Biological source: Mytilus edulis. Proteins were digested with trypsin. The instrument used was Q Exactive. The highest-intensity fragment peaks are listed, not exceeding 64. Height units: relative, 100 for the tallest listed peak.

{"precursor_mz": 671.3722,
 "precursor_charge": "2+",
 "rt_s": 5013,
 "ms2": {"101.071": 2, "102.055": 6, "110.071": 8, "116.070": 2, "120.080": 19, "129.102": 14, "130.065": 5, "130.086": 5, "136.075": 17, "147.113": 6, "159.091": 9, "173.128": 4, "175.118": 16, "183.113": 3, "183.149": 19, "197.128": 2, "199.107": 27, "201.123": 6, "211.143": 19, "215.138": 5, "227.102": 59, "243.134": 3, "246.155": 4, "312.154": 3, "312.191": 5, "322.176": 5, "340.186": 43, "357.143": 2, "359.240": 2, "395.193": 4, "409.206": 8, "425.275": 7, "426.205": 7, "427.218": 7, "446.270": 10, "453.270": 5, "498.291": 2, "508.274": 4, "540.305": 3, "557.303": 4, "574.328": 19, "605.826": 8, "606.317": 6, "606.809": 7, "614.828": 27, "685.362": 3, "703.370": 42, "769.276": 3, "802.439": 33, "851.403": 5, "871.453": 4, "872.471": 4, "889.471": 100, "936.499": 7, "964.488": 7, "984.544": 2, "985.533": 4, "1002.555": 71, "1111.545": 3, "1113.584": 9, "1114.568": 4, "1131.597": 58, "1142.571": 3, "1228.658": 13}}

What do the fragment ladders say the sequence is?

A precursor at m/z 671.3722 with charge 2+ means a neutral mass of 1340.730 Da.

The y ions, taken from the C-terminus, build up from water plus a proton (19.018):
y1 175.118: +156.100 = R
y2 246.155: +71.037 = A
y3 359.240: +113.085 = L/I
y4 446.270: +87.030 = S
y5 574.328: +128.058 = Q
y6 703.370: +129.042 = E
y7 802.439: +99.069 = V
y8 889.471: +87.032 = S
y9 1002.555: +113.084 = L/I
y10 1131.597: +129.042 = E
y11 1228.658: +97.061 = P
End of the y ladder to MH+: 113.08 = L/I

b series, reading in from the N-terminus, initial value a proton (1.007):
b2 211.143: +210.136 = possibly L/I + P
b3 340.186: +129.043 = E
b4 453.270: +113.084 = L/I
b5 540.305: +87.035 = S

Match: LPELSVEQSIAR, calculated mass 1340.730 Da. The mass differences alone cannot distinguish L from I.

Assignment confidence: 0.99
Assigned peaks: y8 at 889.471; y9 at 1002.555; internal PE at 227.102; y10 at 1131.597; b3 at 340.186; y6 at 703.370; y7 at 802.439; internal PE-CO at 199.107; y11++ at 614.828; y5 at 574.328; b2 at 211.143; a2 at 183.149; y1 at 175.118; y11 at 1228.658; y4 at 446.270; y10-H2O at 1113.584; y11-H2O++ at 605.826; internal PELS at 427.218; a4 at 425.275; y11-NH3++ at 606.317; immonium E at 102.055; internal LS at 201.123; internal EL-CO at 215.138; b4 at 453.270; a3 at 312.191; b3-H2O at 322.176; y2 at 246.155; y10-NH3 at 1114.568; internal LS-CO at 173.128; y9-NH3 at 985.533; y8-H2O at 871.453; y5-NH3 at 557.303; internal LS-H2O at 183.113; internal EL at 243.134; b5 at 540.305; y6-H2O at 685.362; y3 at 359.240; y9-H2O at 984.544; immonium Q at 101.071